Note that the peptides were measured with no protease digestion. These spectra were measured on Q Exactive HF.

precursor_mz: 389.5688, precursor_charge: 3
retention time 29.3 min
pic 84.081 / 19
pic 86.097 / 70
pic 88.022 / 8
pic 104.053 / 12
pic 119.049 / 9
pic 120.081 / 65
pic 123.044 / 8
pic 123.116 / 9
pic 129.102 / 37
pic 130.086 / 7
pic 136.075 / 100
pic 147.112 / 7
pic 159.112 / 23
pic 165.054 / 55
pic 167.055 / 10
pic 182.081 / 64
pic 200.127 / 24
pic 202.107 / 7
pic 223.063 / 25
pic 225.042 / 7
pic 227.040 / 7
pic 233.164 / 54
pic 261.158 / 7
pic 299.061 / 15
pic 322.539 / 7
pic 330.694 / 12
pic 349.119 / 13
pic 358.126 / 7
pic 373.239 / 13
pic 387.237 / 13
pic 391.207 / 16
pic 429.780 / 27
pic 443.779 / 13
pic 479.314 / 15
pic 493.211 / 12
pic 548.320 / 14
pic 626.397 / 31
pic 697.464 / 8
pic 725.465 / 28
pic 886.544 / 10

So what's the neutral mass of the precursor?
1165.685 Da, where the mass equals 3 times (m/z − 1.00728).

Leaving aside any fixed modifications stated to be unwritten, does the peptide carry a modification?
The answer is no.

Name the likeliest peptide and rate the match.
FIKDRILVY [near certain, 98%]

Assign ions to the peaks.
immonium K-NH3 = 84.081 | immonium L/I = 86.097 | immonium F = 120.081 | immonium Y = 136.075 | y1 = 182.081 | a2 = 233.164 | b2 = 261.158 | b5++ = 330.694 | b6++ = 387.237 | b7++ = 443.779 | b7 = 886.544

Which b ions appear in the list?
b2, b5, b6 and b7.

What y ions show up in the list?
y1.